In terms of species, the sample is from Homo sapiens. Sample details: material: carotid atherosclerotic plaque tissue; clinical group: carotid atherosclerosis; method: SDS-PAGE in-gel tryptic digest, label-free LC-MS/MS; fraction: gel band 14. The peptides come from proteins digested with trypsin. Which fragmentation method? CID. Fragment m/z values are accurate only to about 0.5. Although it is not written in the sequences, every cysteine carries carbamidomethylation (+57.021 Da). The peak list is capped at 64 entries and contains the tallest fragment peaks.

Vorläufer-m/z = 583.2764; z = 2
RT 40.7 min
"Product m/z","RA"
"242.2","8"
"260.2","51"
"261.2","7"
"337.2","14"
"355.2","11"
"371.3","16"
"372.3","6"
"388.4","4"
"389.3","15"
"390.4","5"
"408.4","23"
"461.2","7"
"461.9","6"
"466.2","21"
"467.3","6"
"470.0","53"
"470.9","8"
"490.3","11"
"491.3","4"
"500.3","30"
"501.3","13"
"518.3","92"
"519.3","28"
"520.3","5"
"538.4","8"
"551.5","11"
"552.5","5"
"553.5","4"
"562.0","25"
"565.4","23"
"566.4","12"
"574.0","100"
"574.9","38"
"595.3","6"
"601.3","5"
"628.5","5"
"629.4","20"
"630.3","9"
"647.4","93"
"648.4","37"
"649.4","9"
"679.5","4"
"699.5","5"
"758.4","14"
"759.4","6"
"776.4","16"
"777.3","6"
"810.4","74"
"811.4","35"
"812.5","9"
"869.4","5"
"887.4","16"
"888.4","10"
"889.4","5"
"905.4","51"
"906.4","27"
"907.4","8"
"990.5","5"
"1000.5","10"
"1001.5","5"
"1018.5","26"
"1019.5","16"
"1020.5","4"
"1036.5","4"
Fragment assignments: y3 +FNK = 408.4, y8 = 1036.5, b5 = 629.4, b6 +E = 758.4, b7 +F = 905.4, y6-H2O = 776.4, y8-H2O = 1018.5, b3-NH3 = 355.2, b7-H2O = 887.4, a5 = 601.3, precursor-H2O++ = 574.0, b5 isotope = 630.3, b6 isotope = 759.4, b7 isotope = 906.4
Candidate: (fo)-TNQEKEFNK (prob. 0.90) or M(ox)ELQEMQLK (prob. 0.05)
Different peptides fit this precursor.
Modifications: formylation on the N-terminus
Error: -2.5 ppm
Share of listed intensity explained: 27%
Organism: Homo sapiens